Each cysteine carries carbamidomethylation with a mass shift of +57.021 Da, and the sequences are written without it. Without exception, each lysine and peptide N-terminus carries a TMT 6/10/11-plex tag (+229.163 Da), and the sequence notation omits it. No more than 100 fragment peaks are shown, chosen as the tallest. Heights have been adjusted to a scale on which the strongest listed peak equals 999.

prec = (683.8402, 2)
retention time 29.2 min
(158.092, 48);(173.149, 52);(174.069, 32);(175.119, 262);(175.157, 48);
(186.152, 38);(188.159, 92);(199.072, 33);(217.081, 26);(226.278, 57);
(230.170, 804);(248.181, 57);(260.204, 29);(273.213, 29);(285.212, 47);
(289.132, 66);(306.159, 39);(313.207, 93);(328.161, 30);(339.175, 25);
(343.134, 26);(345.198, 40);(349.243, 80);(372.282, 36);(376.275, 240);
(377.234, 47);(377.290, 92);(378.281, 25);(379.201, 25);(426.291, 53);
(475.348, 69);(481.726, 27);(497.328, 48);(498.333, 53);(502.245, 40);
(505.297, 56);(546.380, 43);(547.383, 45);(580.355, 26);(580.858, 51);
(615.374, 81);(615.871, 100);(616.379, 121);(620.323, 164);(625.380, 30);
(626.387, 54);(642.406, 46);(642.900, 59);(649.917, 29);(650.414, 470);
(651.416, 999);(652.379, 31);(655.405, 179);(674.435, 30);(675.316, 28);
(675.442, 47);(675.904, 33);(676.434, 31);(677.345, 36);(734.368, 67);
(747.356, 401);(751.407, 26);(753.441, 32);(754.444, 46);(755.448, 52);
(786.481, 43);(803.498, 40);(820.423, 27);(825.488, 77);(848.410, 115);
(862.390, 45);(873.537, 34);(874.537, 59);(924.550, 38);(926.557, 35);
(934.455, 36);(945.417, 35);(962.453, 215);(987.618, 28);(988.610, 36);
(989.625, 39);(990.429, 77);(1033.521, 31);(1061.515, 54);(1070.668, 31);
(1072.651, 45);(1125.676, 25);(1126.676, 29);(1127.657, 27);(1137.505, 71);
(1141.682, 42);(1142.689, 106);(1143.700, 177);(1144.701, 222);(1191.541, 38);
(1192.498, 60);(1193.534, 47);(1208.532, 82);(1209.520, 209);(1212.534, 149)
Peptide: FQDGGNNVMR
Estimated probability: 0.99
Modified residues: only the fixed ones | Molecular formula: C54[13C]4H92N17[15N]O18S | Precursor error: -0.3 ppm | Bonds covered: 9 of 9 | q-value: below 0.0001 | Protein: Inositol 1,4,5-trisphosphate-gated calcium channel ITPR2 (ITPR2, Q14571) | Location: 910-919 | Neutral mass: 1365.666 Da | Residues whose order the peaks leave open: none
Annotation:
158.092  y1-NH3
175.119  y1
230.170  cleaved tag
289.132  y2-NH3
306.159  y2
328.161  int. NNV
343.134  int. GGNN
349.243  a1
377.234  b1
502.245  y4-NH3
505.297  b2
620.323  b3
677.345  b4
734.368  b5
747.356  y7
848.410  b6
862.390  y8
934.455  a7
945.417  b7-NH3
962.453  b7
1033.521  a8
1061.515  b8

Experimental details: Sample organism: Homo sapiens. The sample: strain: SaOS-2; material: osteosarcoma cells; tmt mix: MST4 overexpression and empty vector control, three replicates each. Enzymatic digestion was performed using trypsin. These are HCD spectra acquired on Orbitrap Fusion.